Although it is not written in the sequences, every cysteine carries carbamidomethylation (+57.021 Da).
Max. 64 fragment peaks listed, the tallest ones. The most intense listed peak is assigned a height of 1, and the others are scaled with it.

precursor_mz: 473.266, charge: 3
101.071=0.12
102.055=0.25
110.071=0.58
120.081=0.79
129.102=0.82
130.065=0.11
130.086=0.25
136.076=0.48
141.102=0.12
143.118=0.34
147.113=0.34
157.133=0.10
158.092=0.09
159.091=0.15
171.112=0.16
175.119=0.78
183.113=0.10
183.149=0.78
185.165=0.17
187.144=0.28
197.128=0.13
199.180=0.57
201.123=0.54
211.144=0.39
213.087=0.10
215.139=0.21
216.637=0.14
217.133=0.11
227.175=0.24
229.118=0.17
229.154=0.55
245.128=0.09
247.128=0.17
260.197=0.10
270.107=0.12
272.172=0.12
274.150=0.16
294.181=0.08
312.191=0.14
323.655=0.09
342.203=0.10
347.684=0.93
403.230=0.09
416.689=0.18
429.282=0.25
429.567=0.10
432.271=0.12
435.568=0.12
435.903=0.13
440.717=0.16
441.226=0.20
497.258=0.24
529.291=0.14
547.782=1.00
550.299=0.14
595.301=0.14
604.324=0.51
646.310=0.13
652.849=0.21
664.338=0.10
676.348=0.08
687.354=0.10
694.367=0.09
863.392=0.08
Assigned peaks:
y1: 175.12
y3: 432.27
y3^2: 216.64
y4^2: 274.15
y5: 694.37
y5^2: 347.68
y7^2: 440.72
y8^2: 497.26
y9^2: 547.78
y10^2: 604.32
y11^2: 652.85
y11^3: 435.57
b2: 211.14
y1-NH3: 158.09
y5-H2O: 676.35
y7-NH3: 863.39
a2: 183.15
LT-CO internal: 187.14
LT-H2O internal: 197.13
LT internal: 215.14
PLT-H2O internal: 294.18
PLT internal: 312.19
immonium F: 120.08
y11^3 M+1: 435.90
Peptide call: IPLTIADFDRTR [99%]
Share of listed intensity explained: 47% | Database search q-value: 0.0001 | Precursor neutral mass: 1416.776 Da | Order taken from the database: A6-D7, R10-T11

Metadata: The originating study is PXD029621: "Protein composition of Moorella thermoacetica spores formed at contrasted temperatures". Sample from Moorella thermoacetica ATCC 39073. The study asks how sporulation temperature affects the structure and protein composition of Moorella thermoacetica spores. Spores were produced at the optimal (55 °C) or low-limit (45 °C) temperature, and total spore protein extracts were compared by label-free shotgun proteomics on three biological replicates per temperature. Recorded for this sample: strain: ATCC 39073; material: spores; treatment: sporulation at 55 °C; medium: meat liver agar; extract: total spore protein extract. Proteins were cut into peptides with trypsin. Which instrument and fragmentation? Exactive Plus and HCD.